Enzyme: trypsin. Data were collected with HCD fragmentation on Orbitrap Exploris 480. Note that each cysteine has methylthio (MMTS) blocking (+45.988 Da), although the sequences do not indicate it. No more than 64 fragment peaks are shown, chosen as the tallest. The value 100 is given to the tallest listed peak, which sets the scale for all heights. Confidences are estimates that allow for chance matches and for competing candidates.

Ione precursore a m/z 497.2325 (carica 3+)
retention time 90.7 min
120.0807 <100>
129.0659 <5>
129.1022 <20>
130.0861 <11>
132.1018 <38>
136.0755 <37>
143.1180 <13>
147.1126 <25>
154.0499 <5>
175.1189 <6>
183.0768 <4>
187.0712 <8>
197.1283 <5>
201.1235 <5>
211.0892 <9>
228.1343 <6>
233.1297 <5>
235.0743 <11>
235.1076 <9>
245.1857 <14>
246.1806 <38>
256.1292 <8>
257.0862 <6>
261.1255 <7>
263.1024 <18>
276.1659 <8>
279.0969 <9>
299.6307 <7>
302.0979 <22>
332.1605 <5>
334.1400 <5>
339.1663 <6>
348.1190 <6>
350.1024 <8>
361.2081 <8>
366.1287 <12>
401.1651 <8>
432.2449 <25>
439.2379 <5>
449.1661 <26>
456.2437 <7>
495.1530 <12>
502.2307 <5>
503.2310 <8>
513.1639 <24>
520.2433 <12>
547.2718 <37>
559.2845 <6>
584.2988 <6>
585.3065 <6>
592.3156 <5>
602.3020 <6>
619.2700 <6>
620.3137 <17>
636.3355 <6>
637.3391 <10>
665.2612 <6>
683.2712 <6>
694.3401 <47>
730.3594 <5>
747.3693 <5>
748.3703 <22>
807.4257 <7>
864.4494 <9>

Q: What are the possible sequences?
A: YDSM[+15.9949]LGIFDADVK [0.99]

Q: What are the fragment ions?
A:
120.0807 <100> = Imm-F
129.0659 <5> = unknown
129.1022 <20> = y1-H2O
130.0861 <11> = y1-NH3
132.1018 <38> = unknown
136.0755 <37> = Imm-Y
143.1180 <13> = unknown
147.1126 <25> = y1
154.0499 <5> = unknown
175.1189 <6> = unknown
183.0768 <4> = unknown
187.0712 <8> = int DA
197.1283 <5> = unknown
201.1235 <5> = unknown
211.0892 <9> = unknown
228.1343 <6> = unknown
233.1297 <5> = int M[+15.9949]L-CO
235.0743 <11> = int SM[+15.9949]
235.1076 <9> = int FD-CO
245.1857 <14> = unknown
246.1806 <38> = y2
256.1292 <8> = unknown
257.0862 <6> = unknown
261.1255 <7> = int M[+15.9949]L
263.1024 <18> = int FD
276.1659 <8> = unknown
279.0969 <9> = b2
299.6307 <7> = unknown
302.0979 <22> = int DAD
332.1605 <5> = unknown
334.1400 <5> = int FDA
339.1663 <6> = unknown
348.1190 <6> = b3-H2O
350.1024 <8> = int DSM[+15.9949]
361.2081 <8> = y3
366.1287 <12> = b3
401.1651 <8> = int DADV
432.2449 <25> = y4
439.2379 <5> = unknown
449.1661 <26> = b4-CH4SO
456.2437 <7> = unknown
495.1530 <12> = b4-H2O
502.2307 <5> = unknown
503.2310 <8> = unknown
513.1639 <24> = b4
520.2433 <12> = unknown
547.2718 <37> = y5
559.2845 <6> = unknown
584.2988 <6> = unknown
585.3065 <6> = unknown
592.3156 <5> = unknown
602.3020 <6> = unknown
619.2700 <6> = b6-CH4SO
620.3137 <17> = unknown
636.3355 <6> = unknown
637.3391 <10> = unknown
665.2612 <6> = b6-H2O
683.2712 <6> = b6
694.3401 <47> = y6
730.3594 <5> = unknown
747.3693 <5> = unknown
748.3703 <22> = unknown
807.4257 <7> = y7
864.4494 <9> = y8